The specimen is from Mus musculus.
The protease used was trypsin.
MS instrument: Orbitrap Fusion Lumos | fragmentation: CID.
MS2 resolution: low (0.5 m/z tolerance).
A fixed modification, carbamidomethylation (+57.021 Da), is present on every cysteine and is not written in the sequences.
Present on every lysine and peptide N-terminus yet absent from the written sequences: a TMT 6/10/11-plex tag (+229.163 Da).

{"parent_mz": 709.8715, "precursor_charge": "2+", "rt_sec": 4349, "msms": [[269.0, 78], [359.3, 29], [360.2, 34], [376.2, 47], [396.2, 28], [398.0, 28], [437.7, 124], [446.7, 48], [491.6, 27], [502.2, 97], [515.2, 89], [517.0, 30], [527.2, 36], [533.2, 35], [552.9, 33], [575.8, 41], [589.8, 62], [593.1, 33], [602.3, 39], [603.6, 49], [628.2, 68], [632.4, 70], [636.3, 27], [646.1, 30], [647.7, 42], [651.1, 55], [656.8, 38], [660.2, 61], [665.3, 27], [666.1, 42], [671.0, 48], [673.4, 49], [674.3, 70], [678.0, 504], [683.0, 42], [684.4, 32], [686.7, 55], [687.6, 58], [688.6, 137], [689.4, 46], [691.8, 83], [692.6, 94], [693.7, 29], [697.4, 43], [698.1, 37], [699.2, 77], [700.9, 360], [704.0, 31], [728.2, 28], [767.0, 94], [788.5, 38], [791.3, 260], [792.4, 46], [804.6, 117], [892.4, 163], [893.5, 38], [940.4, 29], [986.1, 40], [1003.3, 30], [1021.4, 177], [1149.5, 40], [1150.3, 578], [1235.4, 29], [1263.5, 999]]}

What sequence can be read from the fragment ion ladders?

With m/z 709.8715 and charge 2+, the precursor has a neutral mass of 1417.728 Da.

Reading the y ions from the C-terminus, with water plus a proton (19.018) as the start:
y2 269.0: +250.0 = a gap that fits H + L/I, or S + Y (order open)
y4 527.2: +258.2 = tentatively E + E
y5 628.2: +101.0 = T
Whole peptide (MH+) minus the last y ion: 790.5 = an unresolved gap

b-ion ladder, read starting at the N-terminus, from a single proton (1.007):
b(n) 515.2: +514.2 = a gap that fits E + R, or V + W, after taking off the terminal +229.16 (order open)
b(n) 678.0: +162.8 = Y
b(n) 791.3: +113.3 = L/I
b(n) 892.4: +101.1 = T
b(n) 1021.4: +129.0 = E
b(n) 1150.3: +128.9 = E
b(n) 1263.5: +113.2 = L/I
The last b ion falls 137.2 short of MH+ minus water, which corresponds to H

Putting the steps together: <gap 514.2>YLTEELH. This is not a full sequence. L stands for leucine or isoleucine, which have the same mass.

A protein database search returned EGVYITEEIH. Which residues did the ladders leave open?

Gap 514.2 -> (+229.16)-EGV (514.295)
Peptide mass: 1417.729 Da (calculated).

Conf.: very high, 99%
Annotated peaks: y2 = 269.0; y4 = 527.2; y5 = 628.2; y8++ = 502.2; b3 = 515.2; b4 = 678.0; b5 = 791.3; b6 = 892.4; b7 = 1021.4; b8 = 1150.3; b9 = 1263.5; b4-H2O = 660.2; precursor-H2O++ = 700.9; b5 isotope = 792.4; b6 isotope = 893.5